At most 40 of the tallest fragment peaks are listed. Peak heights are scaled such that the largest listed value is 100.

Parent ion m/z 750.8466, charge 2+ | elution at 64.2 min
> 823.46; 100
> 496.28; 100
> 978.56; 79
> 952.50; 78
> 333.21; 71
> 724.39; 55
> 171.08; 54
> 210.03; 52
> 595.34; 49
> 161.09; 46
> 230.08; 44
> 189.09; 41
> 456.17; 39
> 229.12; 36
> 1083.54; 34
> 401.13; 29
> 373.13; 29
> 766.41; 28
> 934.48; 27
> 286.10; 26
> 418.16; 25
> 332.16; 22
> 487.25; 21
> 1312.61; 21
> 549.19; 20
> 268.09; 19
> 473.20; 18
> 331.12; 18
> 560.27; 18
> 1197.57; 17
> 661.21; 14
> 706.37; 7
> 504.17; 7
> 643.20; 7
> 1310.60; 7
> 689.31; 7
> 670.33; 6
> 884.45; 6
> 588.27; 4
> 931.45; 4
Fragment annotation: 333.21 y3, 496.28 y4, 595.34 y5, 724.39 y6, 823.46 y7, 952.50 y8, 1083.54 y9, 1197.57 y10, 1312.61 y11, 189.09 b2, 418.16 b4, 549.19 b5, 706.37 y6-H2O, 934.48 y8-H2O, 171.08 b2-H2O, 286.10 b3-H2O, 401.13 b4-NH3, 661.21 b6-NH3, 161.09 a2, 229.12 int(EV), 230.08 int(DN), 331.12 int(TDN)
Best candidate: STDNMEVEVYSVK, 0.99
Modified residues: none | Chemical formula: C63H101N15O25S | Calculated monoisotopic mass: 1499.6814 Da | Backbone bonds with an ion: 9 of 12

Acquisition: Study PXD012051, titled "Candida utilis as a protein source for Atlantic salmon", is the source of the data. Organism: Salmo salar. Sample details: material: blood plasma. The digesting enzyme was trypsin. Tandem mass spectra were obtained on Q Exactive.